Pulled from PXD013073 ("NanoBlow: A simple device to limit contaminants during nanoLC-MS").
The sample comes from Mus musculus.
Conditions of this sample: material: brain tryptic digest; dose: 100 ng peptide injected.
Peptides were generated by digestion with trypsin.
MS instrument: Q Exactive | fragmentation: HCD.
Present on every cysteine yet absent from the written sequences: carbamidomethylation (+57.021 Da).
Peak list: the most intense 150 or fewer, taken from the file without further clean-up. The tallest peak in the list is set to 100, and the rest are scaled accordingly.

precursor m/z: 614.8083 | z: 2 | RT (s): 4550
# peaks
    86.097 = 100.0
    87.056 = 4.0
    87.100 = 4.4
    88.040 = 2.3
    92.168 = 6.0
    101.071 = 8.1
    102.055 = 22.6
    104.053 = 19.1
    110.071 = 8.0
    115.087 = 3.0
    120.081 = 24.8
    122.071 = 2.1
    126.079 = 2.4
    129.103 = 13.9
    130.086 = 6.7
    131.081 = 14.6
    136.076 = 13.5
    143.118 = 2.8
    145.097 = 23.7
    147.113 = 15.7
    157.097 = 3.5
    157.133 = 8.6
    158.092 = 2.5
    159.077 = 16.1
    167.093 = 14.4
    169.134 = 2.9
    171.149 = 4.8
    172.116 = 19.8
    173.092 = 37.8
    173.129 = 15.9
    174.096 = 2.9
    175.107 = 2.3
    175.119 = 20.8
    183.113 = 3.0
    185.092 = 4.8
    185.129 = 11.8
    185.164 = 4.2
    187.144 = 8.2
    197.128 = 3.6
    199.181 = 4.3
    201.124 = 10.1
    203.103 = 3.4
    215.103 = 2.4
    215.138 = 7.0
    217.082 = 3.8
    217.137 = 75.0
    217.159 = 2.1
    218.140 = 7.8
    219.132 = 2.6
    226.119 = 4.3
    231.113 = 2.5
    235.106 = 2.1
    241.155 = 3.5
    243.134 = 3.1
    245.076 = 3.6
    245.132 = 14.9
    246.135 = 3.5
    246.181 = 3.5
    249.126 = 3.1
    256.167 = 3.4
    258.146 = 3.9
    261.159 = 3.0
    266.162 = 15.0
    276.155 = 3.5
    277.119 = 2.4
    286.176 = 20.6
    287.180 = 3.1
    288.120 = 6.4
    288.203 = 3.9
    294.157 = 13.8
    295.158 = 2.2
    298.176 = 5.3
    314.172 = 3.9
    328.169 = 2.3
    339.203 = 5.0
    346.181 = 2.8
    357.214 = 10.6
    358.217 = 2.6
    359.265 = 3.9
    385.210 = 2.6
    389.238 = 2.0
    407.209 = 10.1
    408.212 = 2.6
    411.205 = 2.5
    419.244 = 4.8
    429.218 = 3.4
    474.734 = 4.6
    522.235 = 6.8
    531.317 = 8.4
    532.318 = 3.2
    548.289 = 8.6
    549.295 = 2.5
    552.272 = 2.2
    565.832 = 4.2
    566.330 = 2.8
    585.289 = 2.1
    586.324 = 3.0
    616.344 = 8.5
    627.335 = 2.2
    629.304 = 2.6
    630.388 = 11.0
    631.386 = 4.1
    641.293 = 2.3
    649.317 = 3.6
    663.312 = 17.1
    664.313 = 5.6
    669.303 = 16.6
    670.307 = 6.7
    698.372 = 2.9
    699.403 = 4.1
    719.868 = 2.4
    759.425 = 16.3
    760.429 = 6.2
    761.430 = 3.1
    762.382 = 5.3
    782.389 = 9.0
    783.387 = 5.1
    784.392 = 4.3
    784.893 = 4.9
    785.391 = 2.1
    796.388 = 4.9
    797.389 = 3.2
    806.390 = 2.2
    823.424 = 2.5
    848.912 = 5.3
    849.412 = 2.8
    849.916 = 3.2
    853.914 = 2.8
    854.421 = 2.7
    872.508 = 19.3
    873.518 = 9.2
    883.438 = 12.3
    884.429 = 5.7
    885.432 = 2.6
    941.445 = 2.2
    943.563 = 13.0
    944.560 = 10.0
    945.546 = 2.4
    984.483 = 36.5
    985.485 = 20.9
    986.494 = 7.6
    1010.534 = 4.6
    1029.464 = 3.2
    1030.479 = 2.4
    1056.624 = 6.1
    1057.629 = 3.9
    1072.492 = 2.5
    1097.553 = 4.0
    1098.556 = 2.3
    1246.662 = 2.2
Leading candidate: MITTLFDTMR
Probability correct: 0.99
Elemental formula: C53H89N13O16S2 | Calculated mass: 1227.5992 Da | Mass error: +2.3 ppm | Share of listed intensity explained: 36% | From protein: Glutamate receptor ionotropic, delta-2 (Grid2, Q61625) | Taxon: Mus musculus | Measured neutral mass: 1227.602 Da
Peak labels:
m/z 175.119: y1
m/z 407.209: y3
m/z 522.235: y4
m/z 669.303: y5
m/z 782.389: y6
m/z 883.438: y7
m/z 984.483: y8
m/z 245.132: b2
m/z 346.181: b3
m/z 158.092: y1-NH3
m/z 328.169: b3-H2O
m/z 429.218: b4-H2O
m/z 217.137: a2
m/z 86.097: immonium L/I
m/z 88.040: immonium D
m/z 104.053: immonium M
m/z 120.081: immonium F
m/z 87.100: immonium L/I 13C
m/z 218.140: a2 13C
m/z 246.135: b2 13C
m/z 408.212: y3 13C
m/z 670.307: y5 13C
m/z 783.387: y6 13C
m/z 784.392: y6 13C2
m/z 785.391: y6 13C3
m/z 985.485: y8 13C
m/z 986.494: y8 13C2